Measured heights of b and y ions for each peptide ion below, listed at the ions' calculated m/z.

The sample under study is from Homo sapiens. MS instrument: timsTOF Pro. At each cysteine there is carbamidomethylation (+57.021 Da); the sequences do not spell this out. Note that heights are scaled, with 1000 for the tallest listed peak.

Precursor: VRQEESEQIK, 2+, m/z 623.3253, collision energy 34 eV
256.1768 171 "b(2)"
260.1969 279 "y(2)"
384.2354 225 "b(3)"
388.2554 329 "y(3)"
513.2780 342 "b(4)"
517.2980 189 "y(4)"
604.3301 567 "y(5)"
642.3206 365 "b(5)"
729.3526 401 "b(6)"
733.3727 104 "y(6)"
858.3952 1000 "b(7)"
862.4153 185 "y(7)"
986.4537 302 "b(8)"
990.4738 45 "y(8)"
1099.5378 54 "b(9)"

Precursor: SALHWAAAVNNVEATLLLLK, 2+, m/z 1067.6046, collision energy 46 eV
260.1969 1000 "y(2)"
373.2809 278 "y(3)"
409.2194 689 "b(4)"
486.3650 389 "y(4)"
595.2987 822 "b(5)"
599.4490 811 "y(5)"
666.3358 722 "b(6)"
700.4968 278 "y(6)"
737.3729 511 "b(7)"
771.5339 133 "y(7)"
808.4100 111 "b(8)"
907.4785 722 "b(9)"
999.6448 689 "y(9)"
1021.5214 800 "b(10)"
1227.7307 222 "y(11)"
1326.7991 133 "y(12)"

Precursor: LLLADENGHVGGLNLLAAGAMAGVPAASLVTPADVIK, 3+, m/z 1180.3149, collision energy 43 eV
411.2966 92 "b(4)"
474.2922 192 "y(4)"
557.3293 100 "y(11)++"
641.3743 492 "y(13)++"
642.3821 292 "y(6)"
655.3661 192 "b(6)"
690.9085 575 "y(14)++"
743.4298 408 "y(7)"
754.9377 483 "y(16)++"
758.9095 383 "b(15)++"
815.4516 467 "b(16)++"
842.4982 350 "y(8)"
850.9702 83 "b(17)++"
855.9766 267 "y(18)++"
884.4873 792 "y(19)++"
886.4887 183 "b(18)++"
914.9995 208 "b(19)++"
950.5180 350 "b(20)++"
963.4894 192 "b(9)"
1016.0382 258 "b(21)++"
1042.6143 233 "y(10)"
1051.5568 725 "b(22)++"
1080.0675 567 "b(23)++"
1113.6514 200 "y(11)"
1129.6017 1000 "b(24)++"
1249.1652 283 "b(27)++"
1281.7413 575 "y(13)"
1349.2233 242 "b(29)++"
1398.7574 625 "b(30)++"

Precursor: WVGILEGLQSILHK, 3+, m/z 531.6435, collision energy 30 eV
284.1717 1000 "y(2)"
286.1550 528 "b(2)"
343.1765 444 "b(3)"
363.2189 416 "y(6)++"
397.2558 416 "y(3)"
448.2716 416 "y(8)++"
456.2605 253 "b(4)"
510.3398 810 "y(4)"
512.7929 824 "y(9)++"
569.3350 394 "y(10)++"
569.3446 493 "b(5)"
597.3719 951 "y(5)"
654.3877 472 "y(12)++"
698.3872 338 "b(6)"
725.4304 930 "y(6)"
755.4086 260 "b(7)"
838.5145 183 "y(7)"
895.5359 563 "y(8)"
1024.5786 387 "y(9)"
1137.6626 197 "y(10)"
1307.7682 70 "y(12)"

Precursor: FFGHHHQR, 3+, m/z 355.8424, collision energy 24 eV
289.1513 411 "y(4)++"
295.1441 427 "b(2)"
303.1775 314 "y(2)"
357.6808 331 "y(5)++"
386.1915 548 "y(6)++"
440.2365 1000 "y(3)"
459.7257 541 "y(7)++"
577.2953 371 "y(4)"
771.3757 161 "y(6)"

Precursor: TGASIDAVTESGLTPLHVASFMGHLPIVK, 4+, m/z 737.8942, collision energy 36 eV
230.1135 846 "b(3)"
246.1812 166 "y(2)"
317.1456 428 "b(4)"
359.2653 120 "y(3)"
382.2449 594 "y(7)++"
430.2296 320 "b(5)"
447.7651 257 "y(8)++"
456.3181 1000 "y(4)"
545.2566 417 "b(6)"
564.8154 211 "y(10)++"
569.4021 211 "y(5)"
600.3339 217 "y(11)++"
616.2937 269 "b(7)"
649.8681 177 "y(12)++"
706.4610 131 "y(6)"
715.3621 251 "b(8)"
718.3976 269 "y(13)++"
763.4825 491 "y(7)"
774.9396 154 "y(14)++"
816.4098 166 "b(9)"
823.4660 497 "y(15)++"
873.9898 206 "y(16)++"
894.5229 360 "y(8)"
930.5319 126 "y(17)++"
945.4524 274 "b(10)"
954.4891 126 "b(20)++"
959.0426 200 "y(18)++"
1002.5586 354 "y(19)++"
1032.4844 69 "b(11)"
1067.0798 251 "y(20)++"
1089.5059 63 "b(12)"
1117.6038 292 "y(21)++"
1128.6234 137 "y(10)"
1167.1379 160 "y(22)++"
1190.5837 160 "b(24)++"
1199.6605 246 "y(11)"
1202.5900 251 "b(13)"
1260.1699 63 "y(24)++"
1298.7289 131 "y(12)"
1435.7878 286 "y(13)"

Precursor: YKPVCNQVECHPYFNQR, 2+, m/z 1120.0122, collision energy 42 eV
292.1656 82 "b(2)"
389.2183 50 "b(3)"
417.2205 48 "y(3)"
488.2867 66 "b(4)"
564.2889 18 "y(4)"
648.3174 89 "b(5)"
824.4050 134 "y(6)"
890.4189 52 "b(7)"
961.4639 70 "y(7)"
989.4873 18 "b(8)"
1121.4945 1000 "y(8)"
1278.5605 73 "b(10)"
1349.6056 18 "y(10)"
1415.6195 82 "b(11)"
1591.7070 18 "y(12)"

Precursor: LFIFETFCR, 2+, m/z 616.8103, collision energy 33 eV
261.1598 353 "b(2)"
335.1496 216 "y(2)"
374.2438 549 "b(3)"
482.2180 402 "y(3)"
583.2657 98 "y(4)"
712.3083 598 "y(5)"
859.3767 1000 "y(6)"
972.4608 569 "y(7)"
1119.5292 98 "y(8)"

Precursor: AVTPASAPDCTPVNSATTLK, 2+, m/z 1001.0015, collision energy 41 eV
260.1969 57 "y(2)"
361.2445 148 "y(3)"
440.2504 233 "b(5)"
462.2922 62 "y(4)"
527.2824 233 "b(6)"
598.3195 1000 "b(7)"
695.3723 188 "b(8)"
734.4043 57 "y(7)"
810.3992 261 "b(9)"
930.5255 205 "y(9)"
970.4299 136 "b(10)"
1031.5731 142 "y(10)"
1071.4775 261 "b(11)"
1403.6835 182 "y(13)"
1474.7206 68 "y(14)"

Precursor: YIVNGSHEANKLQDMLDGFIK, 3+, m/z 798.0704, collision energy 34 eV
260.1969 132 "y(2)"
277.1547 1000 "b(2)"
376.2231 579 "b(3)"
407.2653 526 "y(3)"
464.2867 500 "y(4)"
486.2327 658 "b(9)++"
490.2660 290 "b(4)"
579.3137 408 "y(5)"
590.3076 1000 "y(10)++"
607.3016 763 "b(11)++"
634.3195 342 "b(6)"
654.3550 132 "y(11)++"
663.8437 645 "b(12)++"
692.3978 355 "y(6)"
727.8730 960 "b(13)++"
746.8951 197 "y(13)++"
771.3784 697 "b(7)"
785.3864 303 "b(14)++"
811.4163 290 "y(14)++"
823.4382 276 "y(7)"
850.9067 553 "b(15)++"
879.9458 500 "y(15)++"
900.4210 803 "b(8)"
923.4618 303 "y(16)++"
938.4652 553 "y(8)"
951.9725 316 "y(17)++"
964.9622 697 "b(17)++"
993.4729 171 "b(18)++"
1008.9940 447 "y(18)++"
1058.5282 987 "y(19)++"
1066.5238 290 "y(9)"
1067.0071 158 "b(19)++"
1085.5011 790 "b(10)"
1123.5492 158 "b(20)++"
1179.6078 329 "y(10)"
1213.5961 132 "b(11)"

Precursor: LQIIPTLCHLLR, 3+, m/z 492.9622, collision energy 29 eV
242.1499 482 "b(2)"
288.2030 477 "y(2)"
349.6920 323 "y(5)++"
355.2340 426 "b(3)"
401.2871 56 "y(3)"
406.2340 518 "y(6)++"
456.7578 390 "y(7)++"
505.2842 1000 "y(8)++"
538.3460 549 "y(4)"
561.8262 590 "y(9)++"
682.3976 210 "y(11)++"
698.3766 605 "y(5)"
811.4607 672 "y(6)"
912.5084 308 "y(7)"
1009.5612 313 "y(8)"
1122.6453 67 "y(9)"

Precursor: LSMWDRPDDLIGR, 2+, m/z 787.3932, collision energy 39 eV
232.1404 412 "y(2)"
458.3085 754 "y(4)"
518.2432 535 "b(4)"
573.3355 1000 "y(5)"
633.2701 184 "b(5)"
785.4152 597 "y(7)"
789.3712 342 "b(6)"
1001.4509 202 "b(8)"
1116.4779 535 "b(9)"
1342.6460 509 "b(11)"

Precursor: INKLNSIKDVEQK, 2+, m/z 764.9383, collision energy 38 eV
228.1343 778 "b(2)"
275.1714 556 "y(2)"
469.3133 708 "b(4)"
503.2824 778 "y(4)"
670.3882 403 "b(6)"
746.4043 1000 "y(6)"
946.5204 361 "y(8)"
1026.5942 500 "b(9)"
1060.5634 278 "y(9)"
1173.6473 319 "y(10)"
1382.7638 861 "b(12)"